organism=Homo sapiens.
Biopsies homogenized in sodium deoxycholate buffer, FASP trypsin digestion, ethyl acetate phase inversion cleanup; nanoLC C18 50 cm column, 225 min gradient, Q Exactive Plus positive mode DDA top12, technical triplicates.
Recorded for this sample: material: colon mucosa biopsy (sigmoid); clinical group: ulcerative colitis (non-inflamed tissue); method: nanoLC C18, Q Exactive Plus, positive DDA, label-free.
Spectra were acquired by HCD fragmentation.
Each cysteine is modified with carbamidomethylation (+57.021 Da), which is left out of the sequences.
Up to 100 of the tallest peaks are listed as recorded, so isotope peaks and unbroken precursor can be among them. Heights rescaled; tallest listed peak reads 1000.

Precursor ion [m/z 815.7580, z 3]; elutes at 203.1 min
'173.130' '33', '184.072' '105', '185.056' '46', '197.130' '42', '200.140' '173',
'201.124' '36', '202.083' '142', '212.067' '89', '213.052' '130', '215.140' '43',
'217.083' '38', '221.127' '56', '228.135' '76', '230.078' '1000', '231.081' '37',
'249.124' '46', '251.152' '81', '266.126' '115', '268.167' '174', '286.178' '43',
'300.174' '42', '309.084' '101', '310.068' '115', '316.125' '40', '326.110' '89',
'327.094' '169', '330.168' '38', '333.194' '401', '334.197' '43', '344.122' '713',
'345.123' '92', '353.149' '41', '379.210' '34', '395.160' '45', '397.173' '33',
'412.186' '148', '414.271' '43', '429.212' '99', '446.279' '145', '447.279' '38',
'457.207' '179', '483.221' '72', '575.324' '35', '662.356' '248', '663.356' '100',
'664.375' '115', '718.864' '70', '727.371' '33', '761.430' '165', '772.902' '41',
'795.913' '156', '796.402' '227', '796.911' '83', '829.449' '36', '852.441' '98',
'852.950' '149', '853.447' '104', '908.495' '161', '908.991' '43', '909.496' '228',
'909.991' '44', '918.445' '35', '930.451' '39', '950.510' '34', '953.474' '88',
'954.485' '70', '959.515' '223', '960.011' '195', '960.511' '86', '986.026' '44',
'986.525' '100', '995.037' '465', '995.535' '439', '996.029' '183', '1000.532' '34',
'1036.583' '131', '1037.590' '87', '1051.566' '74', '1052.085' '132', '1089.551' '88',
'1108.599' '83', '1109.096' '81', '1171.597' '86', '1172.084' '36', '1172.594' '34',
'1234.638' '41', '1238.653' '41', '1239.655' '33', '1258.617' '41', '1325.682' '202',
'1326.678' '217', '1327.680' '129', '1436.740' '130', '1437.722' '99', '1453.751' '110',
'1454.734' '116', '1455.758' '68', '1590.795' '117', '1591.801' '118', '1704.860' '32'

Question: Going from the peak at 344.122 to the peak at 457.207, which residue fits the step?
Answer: Taking the difference yields 113.085, in agreement with leucine or isoleucine (L/I), residue mass 113.084.

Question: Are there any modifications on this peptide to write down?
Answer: No, nothing to report.

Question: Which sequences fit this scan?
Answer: NDNIATLLHQSSDKFVSELWK
Conf.: 99%

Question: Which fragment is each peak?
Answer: y2 333.194, y3 446.279, y4 575.324, y5 662.356, y6 761.430, y7 908.495, y8 1036.583, y10 1238.653, y11 1325.682, y12 1453.751, y12++ 727.371, y13 1590.795, y13++ 795.913, y14++ 852.441, y16++ 959.515, y17++ 995.037, y18++ 1051.566, y19++ 1108.599, b2 230.078, b3 344.122, b4 457.207, y12-NH3++ 718.864, y16-H2O++ 950.510, y17-H2O++ 986.026, y17-NH3++ 986.525, b2-H2O 212.067, b2-NH3 213.052, b3-H2O 326.110, b3-NH3 327.094, a2 202.083, a3 316.125, a4 429.212, internal-TL-H2O 197.130, internal-NI-CO 200.140, internal-TL 215.140, internal-SE 217.083, internal-NI 228.135, internal-LH 251.152, internal-HQ 266.126, internal-IAT-H2O 268.167, internal-IAT 286.178, internal-LW 300.174, internal-SEL 330.168, internal-LHQ 379.210, b2 isotope 231.081, y2 isotope 334.197, b3 isotope 345.123, y3 isotope 447.279, y5 isotope 663.356, y14++ isotope 852.950, y14++ 2nd isotope 853.447, y16++ isotope 960.011, y16++ 2nd isotope 960.511, y17++ isotope 995.535, y17++ 2nd isotope 996.029, y8 isotope 1037.590, y19++ isotope 1109.096, y10 isotope 1239.655, y11 isotope 1326.678, y11 2nd isotope 1327.680, y13 isotope 1591.801

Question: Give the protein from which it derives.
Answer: Myosin-9 (MYH9, P35579), residues 593 to 613.

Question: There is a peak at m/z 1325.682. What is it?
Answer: You are looking at y11 at m/z 1325.682, which corresponds to the last 11 residues (SSDKFVSELWK), charge 1+.